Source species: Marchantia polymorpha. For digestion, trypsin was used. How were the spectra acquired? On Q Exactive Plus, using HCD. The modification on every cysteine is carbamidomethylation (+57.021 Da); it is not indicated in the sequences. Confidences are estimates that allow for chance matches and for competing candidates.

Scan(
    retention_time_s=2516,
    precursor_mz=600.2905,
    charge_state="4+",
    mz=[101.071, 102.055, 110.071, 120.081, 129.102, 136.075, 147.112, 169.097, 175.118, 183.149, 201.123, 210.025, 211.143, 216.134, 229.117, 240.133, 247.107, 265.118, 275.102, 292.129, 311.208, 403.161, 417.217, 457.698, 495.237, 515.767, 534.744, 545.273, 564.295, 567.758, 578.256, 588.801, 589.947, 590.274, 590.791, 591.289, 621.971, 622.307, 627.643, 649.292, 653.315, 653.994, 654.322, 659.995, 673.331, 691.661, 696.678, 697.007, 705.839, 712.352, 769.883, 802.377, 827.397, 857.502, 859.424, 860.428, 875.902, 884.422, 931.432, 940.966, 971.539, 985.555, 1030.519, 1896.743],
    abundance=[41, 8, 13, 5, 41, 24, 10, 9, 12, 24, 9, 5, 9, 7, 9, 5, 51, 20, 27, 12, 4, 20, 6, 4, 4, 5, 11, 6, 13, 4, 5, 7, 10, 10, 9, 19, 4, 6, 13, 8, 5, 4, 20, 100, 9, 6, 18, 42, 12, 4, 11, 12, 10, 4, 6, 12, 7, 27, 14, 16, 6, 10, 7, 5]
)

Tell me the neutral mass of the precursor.
The m/z less the proton mass (1.00728), all multiplied by 4, is 2397.133 Da.

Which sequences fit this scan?
EYQPLNDKLTQHEEQQNQR
Est. probability: 0.99

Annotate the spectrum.
y1	175.118
y3	417.217
y4	545.273
y5	673.331
y6	802.377
y7	931.432
y8 2+	534.744
y10 2+	649.292
y11 2+	705.839
y12 2+	769.883
y13 2+	827.397
y14 2+	884.422
y14 3+	589.947
y15 2+	940.966
y15 3+	627.643
y16 3+	659.995
y7-NH3 2+	457.698
y14-NH3 2+	875.902
b2-H2O	275.102
b3-H2O	403.161
a1	102.055
a2	265.118
int. PL-CO	183.149
int. PL	211.143
int. YQ	292.129
imm. Q	101.071
imm. H	110.071
imm. Y	136.075

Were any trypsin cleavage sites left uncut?
The count is 1, after K8.

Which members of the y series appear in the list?
y1, y3, y4, y5, y6, y7, y8, y10, y11, y12, y13, y14, y15 and y16.

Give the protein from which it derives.
DUF4005 domain-containing protein (Mp_3g23600, A0AAF6B415), residues 71 to 89; the same sequence is also encoded elsewhere (other genes: 1).